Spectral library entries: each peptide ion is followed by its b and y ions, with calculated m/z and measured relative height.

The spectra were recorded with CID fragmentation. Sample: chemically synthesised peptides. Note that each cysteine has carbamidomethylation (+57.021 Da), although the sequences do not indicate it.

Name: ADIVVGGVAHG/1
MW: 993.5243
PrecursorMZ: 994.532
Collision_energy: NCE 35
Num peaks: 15
284.135 2 y3
383.204 2 y4
399.224 4 b4
440.225 4 y5
497.247 33 y6
498.292 3 b5
555.314 3 b6
596.315 24 y7
612.335 23 b7
695.383 8 y8
711.404 31 b8
782.441 36 b9
808.468 67 y9
919.500 100 b10
923.495 3 y10

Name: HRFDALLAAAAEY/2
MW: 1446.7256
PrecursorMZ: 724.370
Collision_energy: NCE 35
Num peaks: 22
294.167 2 b2
311.124 2 y2
382.161 2 y3
441.236 1 b3
453.198 3 y4
462.756 10 b8++
498.275 19 b9++
524.235 5 y5
533.793 42 b10++
556.263 3 b4
569.312 43 b11++
595.272 6 y6
627.300 3 b5
633.833 100 b12++
708.356 5 y7
740.384 6 b6
853.468 14 b7
892.477 2 y9
924.505 15 b8
995.542 18 b9
1066.579 15 b10
1137.616 12 b11

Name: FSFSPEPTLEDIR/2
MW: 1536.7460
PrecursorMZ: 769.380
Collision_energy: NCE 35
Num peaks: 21
235.108 4 b2
288.203 12 y2
382.176 2 b3
403.230 2 y3
469.208 16 b4
532.273 5 y4
535.280 19 y9++
578.796 12 y10++
645.357 2 y5
652.330 15 y11++
695.304 13 b6
695.846 2 y12++
843.457 32 y7
972.500 4 y8
1006.488 3 b9
1069.552 100 y9
1135.531 2 b10
1156.584 19 y10
1250.558 12 b11
1303.653 2 y11
1363.642 1 b12

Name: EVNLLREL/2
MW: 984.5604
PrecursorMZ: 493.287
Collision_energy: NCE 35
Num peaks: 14
229.118 11 b2
261.145 6 y2
343.161 6 b3
379.232 14 y6++
417.246 88 y3
427.740 19 b7++
428.766 16 y7++
456.245 17 b4
530.330 100 y4
569.329 7 b5
643.414 14 y5
725.430 9 b6
757.457 35 y6
854.473 9 b7

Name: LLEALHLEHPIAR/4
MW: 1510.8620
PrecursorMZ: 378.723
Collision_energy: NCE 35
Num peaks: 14
227.175 8 b2
228.650 11 y4++
246.156 1 y2
324.851 2 y8+++
359.240 1 y3
362.545 2 y9+++
386.224 3 y10+++
418.243 3 y7++
429.239 100 y11+++
456.293 2 y4
466.933 62 y12+++
486.772 1 y8++
528.795 6 b9++
578.833 5 y10++

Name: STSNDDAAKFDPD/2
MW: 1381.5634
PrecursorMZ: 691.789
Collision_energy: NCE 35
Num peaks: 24
231.098 30 y2
346.124 6 y3
382.185 2 y7++
445.696 3 b9++
493.193 8 y4
497.212 2 y9++
505.189 6 b5
519.230 12 b10++
576.744 12 b11++
597.749 11 y11++
620.216 14 b6
621.288 40 y5
625.270 52 b12++
648.273 23 y12++
692.325 2 y6
762.290 8 b8
763.362 7 y7
878.389 12 y8
890.385 10 b9
993.416 10 y9
1037.453 18 b10
1107.459 3 y10
1152.480 100 b11
1194.491 6 y11

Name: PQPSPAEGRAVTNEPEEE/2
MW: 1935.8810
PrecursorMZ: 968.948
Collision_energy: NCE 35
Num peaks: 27
410.203 2 b4
503.198 27 y4
632.241 3 y5
653.331 1 b13++
707.336 4 b7
717.852 1 b14++
746.284 2 y6
764.357 7 b8
766.379 2 b15++
807.866 1 y15++
830.900 10 b16++
847.332 10 y7
856.392 100 y16++
895.421 22 b17++
920.458 3 b9
946.400 3 y8
991.496 1 b10
1090.564 10 b11
1173.538 3 y10
1191.612 2 b12
1230.560 12 y11
1305.655 7 b13
1359.602 2 y12
1434.697 19 b14
1527.692 10 y14
1614.724 1 y15
1711.777 21 y16

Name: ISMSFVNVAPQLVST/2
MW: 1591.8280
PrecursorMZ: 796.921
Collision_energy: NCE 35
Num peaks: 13
566.264 2 b5
644.361 46 y6
665.333 17 b6
715.398 100 y7
779.376 33 b7
814.467 2 y8
878.444 74 b8
928.510 23 y9
949.481 26 b9
1027.578 3 y10
1174.593 3 b11
1287.677 4 b12
1386.745 8 b13

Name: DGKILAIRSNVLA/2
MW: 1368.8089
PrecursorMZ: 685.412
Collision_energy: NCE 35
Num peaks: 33
203.139 1 y2
299.682 1 b6++
301.151 12 b3
302.207 2 y3
330.195 2 y6++
356.224 4 b7++
386.737 3 y7++
414.235 38 b4
416.250 3 y4
422.256 1 y8++
434.274 3 b8++
477.790 1 b9++
478.798 2 y9++
503.282 6 y5
527.319 50 b5
534.812 13 b10++
535.340 4 y10++
584.346 78 b11++
598.356 28 b6
599.388 18 y11++
627.898 59 y12++
640.888 100 b12++
659.383 29 y6
711.440 22 b7
772.468 33 y7
843.505 46 y8
867.541 27 b8
954.573 6 b9
956.589 69 y9
1068.616 7 b10
1069.673 35 y10
1167.684 12 b11
1197.768 2 y11

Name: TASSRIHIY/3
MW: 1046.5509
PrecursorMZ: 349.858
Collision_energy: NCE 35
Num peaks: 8
173.092 10 b2
182.081 10 y1
295.165 5 y2
377.204 8 b7++
433.746 14 b8++
438.240 100 y7++
473.759 18 y8++
616.341 2 b6